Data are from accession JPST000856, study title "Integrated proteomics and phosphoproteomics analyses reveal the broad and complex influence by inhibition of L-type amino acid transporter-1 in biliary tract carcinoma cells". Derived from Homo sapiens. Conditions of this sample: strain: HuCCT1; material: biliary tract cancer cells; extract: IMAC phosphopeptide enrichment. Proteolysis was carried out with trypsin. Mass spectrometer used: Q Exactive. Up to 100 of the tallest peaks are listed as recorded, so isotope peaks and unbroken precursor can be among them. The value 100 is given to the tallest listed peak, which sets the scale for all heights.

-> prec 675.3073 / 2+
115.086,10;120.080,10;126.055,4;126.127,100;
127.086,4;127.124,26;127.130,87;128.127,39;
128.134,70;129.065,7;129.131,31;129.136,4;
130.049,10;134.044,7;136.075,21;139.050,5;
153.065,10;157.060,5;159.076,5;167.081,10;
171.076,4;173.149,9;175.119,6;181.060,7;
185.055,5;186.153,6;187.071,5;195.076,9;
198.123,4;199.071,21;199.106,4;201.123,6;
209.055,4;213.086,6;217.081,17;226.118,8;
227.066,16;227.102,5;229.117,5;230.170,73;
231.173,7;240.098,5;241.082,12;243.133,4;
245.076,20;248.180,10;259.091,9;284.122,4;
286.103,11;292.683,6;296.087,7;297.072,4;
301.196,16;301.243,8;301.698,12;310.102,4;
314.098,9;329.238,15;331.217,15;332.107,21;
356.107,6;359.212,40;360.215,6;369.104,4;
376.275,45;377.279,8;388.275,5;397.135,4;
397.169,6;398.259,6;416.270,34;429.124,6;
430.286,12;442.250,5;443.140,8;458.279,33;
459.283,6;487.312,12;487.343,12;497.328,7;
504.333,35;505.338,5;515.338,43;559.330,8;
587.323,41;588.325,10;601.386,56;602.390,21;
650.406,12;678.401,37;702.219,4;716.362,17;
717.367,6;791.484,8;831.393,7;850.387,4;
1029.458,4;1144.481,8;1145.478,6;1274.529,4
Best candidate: (+229.16)-VSVYLEDT(+79.97)D
Match confidence: secure
Chemical formula: C53[13C]4H90N10[15N]O24P | Calculated mass: 1348.6002 Da | Precursor mass error: -0.1 ppm | Source protein: Myelin protein zero-like protein 2 (MPZL2, O60487) | Protein positions: 207-215 | Residues whose order the peaks leave open: E6-T8
Fragment ions:
y1+: 134.044
b1+: 329.238
b2+: 416.270
b3+: 515.338
b4+: 678.401
b5+: 791.484
y2-H3PO4+: 217.081
y3-H3PO4+: 332.107
b2-H2O+: 398.259
b3-H2O+: 497.328
a1+: 301.243
a2+: 388.275
a3+: 487.343
a4+: 650.406
Imm-Y: 136.075
intact tag: 230.170
reporter: 126.127
reporter: 127.124
reporter: 127.130
reporter: 128.127
reporter: 128.134
reporter: 129.131
reporter: 129.136
intact tag isotope: 231.173